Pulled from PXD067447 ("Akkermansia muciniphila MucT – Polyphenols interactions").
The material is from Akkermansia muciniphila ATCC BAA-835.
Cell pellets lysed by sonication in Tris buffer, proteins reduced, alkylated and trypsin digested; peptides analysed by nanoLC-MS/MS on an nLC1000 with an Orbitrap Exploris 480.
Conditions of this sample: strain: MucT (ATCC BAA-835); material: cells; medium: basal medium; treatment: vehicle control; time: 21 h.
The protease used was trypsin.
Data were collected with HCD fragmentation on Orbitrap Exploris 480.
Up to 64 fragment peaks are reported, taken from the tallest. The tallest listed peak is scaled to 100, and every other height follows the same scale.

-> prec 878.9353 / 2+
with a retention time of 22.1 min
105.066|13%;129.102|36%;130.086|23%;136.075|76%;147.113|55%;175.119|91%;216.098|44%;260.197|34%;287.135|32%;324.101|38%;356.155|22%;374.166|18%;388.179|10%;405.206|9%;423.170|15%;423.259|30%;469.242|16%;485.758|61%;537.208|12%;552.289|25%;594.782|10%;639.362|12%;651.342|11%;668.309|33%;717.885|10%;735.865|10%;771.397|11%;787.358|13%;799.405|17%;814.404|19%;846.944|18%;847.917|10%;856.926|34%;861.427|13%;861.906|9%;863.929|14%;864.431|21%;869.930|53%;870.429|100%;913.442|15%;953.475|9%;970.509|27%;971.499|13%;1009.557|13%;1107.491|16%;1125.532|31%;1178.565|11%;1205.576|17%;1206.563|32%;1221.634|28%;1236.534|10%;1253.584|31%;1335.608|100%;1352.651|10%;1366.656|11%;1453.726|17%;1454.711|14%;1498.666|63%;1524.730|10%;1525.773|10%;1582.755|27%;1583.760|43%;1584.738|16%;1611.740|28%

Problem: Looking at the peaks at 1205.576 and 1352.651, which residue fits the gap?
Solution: The separation is 147.075, consistent with phenylalanine (F) at residue mass 147.068.

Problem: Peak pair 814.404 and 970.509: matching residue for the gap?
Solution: The step is 156.105; arginine (R) has residue mass 156.101 and matches it.

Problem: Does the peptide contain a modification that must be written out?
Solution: Modifications to report: none.

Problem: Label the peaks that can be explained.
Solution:
m/z 175.119: y1+
m/z 405.206: y3+
m/z 552.289: y4+
m/z 651.342: y5+
m/z 814.404: y6+
m/z 970.509: y7+
m/z 485.758: y7++
m/z 735.865: y12++
m/z 771.397: y13++
m/z 216.098: b2+
m/z 287.135: b3+
m/z 374.166: b4+
m/z 787.358: b8+
m/z 1205.576: b11+
m/z 1352.651: b12+
m/z 1453.726: b13+
m/z 1582.755: b14+
m/z 388.179: y3-NH3+
m/z 953.475: y7-NH3+
m/z 1125.532: y9-NH3+
m/z 1253.584: y10-NH3+
m/z 1366.656: y11-NH3+
m/z 1524.730: y13-NH3+
m/z 356.155: b4-H2O+
m/z 469.242: b5-H2O+
m/z 594.782: b11-NH3++
m/z 1335.608: b12-NH3+
m/z 668.309: b12-NH3++
m/z 869.930: precursor-H2O++
m/z 870.429: precursor-NH3++
m/z 136.075: imm Y
m/z 1583.760: b14+ 13C

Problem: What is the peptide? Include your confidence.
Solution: {"SQASIQGDRYVFTER": 0.99}

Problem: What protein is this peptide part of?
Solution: DNA topoisomerase (ATP-hydrolyzing) (Amuc_1286, B2URM6), residues 425 to 439.

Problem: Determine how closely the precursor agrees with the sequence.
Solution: m/z (calc) = 878.9343; error = +1.2 ppm.